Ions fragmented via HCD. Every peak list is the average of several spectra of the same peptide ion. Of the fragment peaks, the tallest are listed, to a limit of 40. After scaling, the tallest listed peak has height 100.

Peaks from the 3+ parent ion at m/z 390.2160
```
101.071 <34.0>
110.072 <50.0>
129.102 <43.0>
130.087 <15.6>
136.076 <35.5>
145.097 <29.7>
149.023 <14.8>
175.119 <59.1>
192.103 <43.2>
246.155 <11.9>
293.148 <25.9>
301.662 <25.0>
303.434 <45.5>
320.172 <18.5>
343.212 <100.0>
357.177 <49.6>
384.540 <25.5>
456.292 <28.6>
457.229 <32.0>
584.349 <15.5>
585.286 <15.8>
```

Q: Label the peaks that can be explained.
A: 175.119 -> y(1) +R; 246.155 -> y(2) +A; 343.212 -> y(3) +P; 456.292 -> y(4) +L; 584.349 -> y(5) +Q; 320.172 -> b(2) +YR; 457.229 -> b(3) +H; 585.286 -> b(4) +Q; 293.148 -> b(4)²⁺; 357.177 -> b(5)²⁺ +Q; 384.540 -> parent-NH3³⁺; 101.071 -> imm. Q; 110.072 -> imm. H; 136.076 -> imm. Y

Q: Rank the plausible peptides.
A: YRHQQLPAR, 99%

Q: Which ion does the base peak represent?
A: That peak, m/z 343.212, is y(3): the last 3 residues (PAR), charge 1+.